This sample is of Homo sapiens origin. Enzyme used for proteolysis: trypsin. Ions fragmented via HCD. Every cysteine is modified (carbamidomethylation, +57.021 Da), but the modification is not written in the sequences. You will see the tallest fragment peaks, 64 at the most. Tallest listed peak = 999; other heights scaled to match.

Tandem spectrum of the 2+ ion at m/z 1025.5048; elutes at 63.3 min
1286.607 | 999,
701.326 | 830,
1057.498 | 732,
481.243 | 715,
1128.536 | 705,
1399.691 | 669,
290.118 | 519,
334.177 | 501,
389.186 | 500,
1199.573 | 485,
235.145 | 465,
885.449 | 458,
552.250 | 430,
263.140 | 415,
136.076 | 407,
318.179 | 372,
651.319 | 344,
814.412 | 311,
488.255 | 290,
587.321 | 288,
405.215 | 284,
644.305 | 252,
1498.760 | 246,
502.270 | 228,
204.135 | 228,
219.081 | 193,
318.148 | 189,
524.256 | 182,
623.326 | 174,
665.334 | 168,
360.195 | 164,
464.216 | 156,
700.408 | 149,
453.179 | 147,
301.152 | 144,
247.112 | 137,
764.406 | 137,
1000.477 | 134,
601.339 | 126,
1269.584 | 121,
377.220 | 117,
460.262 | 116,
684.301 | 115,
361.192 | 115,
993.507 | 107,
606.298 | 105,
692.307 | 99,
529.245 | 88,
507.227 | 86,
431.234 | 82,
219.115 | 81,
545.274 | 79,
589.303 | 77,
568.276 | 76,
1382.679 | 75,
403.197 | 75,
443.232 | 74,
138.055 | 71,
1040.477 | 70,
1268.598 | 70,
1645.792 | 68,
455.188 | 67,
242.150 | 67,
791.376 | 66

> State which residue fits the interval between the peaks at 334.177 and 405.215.
It works out to 71.038, which fits alanine (A) (residue mass 71.037).

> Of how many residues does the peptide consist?
Its length is 20 residues.

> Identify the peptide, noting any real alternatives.
- YVAAM(ox)VLSAAGDALGYYNGK, high, 99%

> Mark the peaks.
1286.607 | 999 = y13+,
701.326 | 830 = y6+,
1057.498 | 732 = y10+,
481.243 | 715 = y4+,
1128.536 | 705 = y11+,
1399.691 | 669 = y14+,
290.118 | 519 = int(AAM(ox)),
334.177 | 501 = b3+,
389.186 | 500 = int(VAAM(ox)),
1199.573 | 485 = y12+,
235.145 | 465 = a2+,
885.449 | 458 = y8+,
552.250 | 430 = b5+,
263.140 | 415 = b2+,
136.076 | 407 = Imm-Y,
318.179 | 372 = y3+,
651.319 | 344 = b6+,
814.412 | 311 = y7+,
488.255 | 290 = b5-CH4SO+,
587.321 | 288 = b6-CH4SO+,
405.215 | 284 = b4+,
644.305 | 252 = y5+,
1498.760 | 246 = y15+,
502.270 | 228 = ?,
204.135 | 228 = y2+,
219.081 | 193 = int(AM(ox)),
318.148 | 189 = int(AM(ox)V),
524.256 | 182 = a5+,
623.326 | 174 = a6+,
665.334 | 168 = ?,
360.195 | 164 = int(M(ox)VL),
464.216 | 156 = y4-NH3+,
700.408 | 149 = b7-CH4SO+,
453.179 | 147 = ?,
301.152 | 144 = y3-NH3+,
247.112 | 137 = int(M(ox)V),
764.406 | 137 = b7+,
1000.477 | 134 = y9+,
601.339 | 126 = ?,
1269.584 | 121 = y13-NH3+,
377.220 | 117 = a4+,
460.262 | 116 = ?,
684.301 | 115 = y6-NH3+,
361.192 | 115 = ?,
993.507 | 107 = b10+,
606.298 | 105 = ?,
692.307 | 99 = ?,
529.245 | 88 = ?,
507.227 | 86 = ?,
431.234 | 82 = int(AM(ox)VL),
219.115 | 81 = int(M(ox)V-CO),
545.274 | 79 = ?,
589.303 | 77 = ?,
568.276 | 76 = ?,
1382.679 | 75 = ?,
403.197 | 75 = ?,
443.232 | 74 = ?,
138.055 | 71 = ?,
1040.477 | 70 = y10-NH3+,
1268.598 | 70 = y13-H2O+,
1645.792 | 68 = y16+,
455.188 | 67 = ?,
242.150 | 67 = int(VAA),
791.376 | 66 = ?

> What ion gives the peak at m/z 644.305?
At m/z 644.305 the ion is y5+, which denotes the last 5 residues (YYNGK), charge 1+.

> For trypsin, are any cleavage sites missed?
None present.

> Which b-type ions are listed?
b2, b3, b4, b5, b6, b7 and b10.

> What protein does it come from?
ADP-ribosylhydrolase ARH1 (ADPRH, P54922), residues 4 to 23.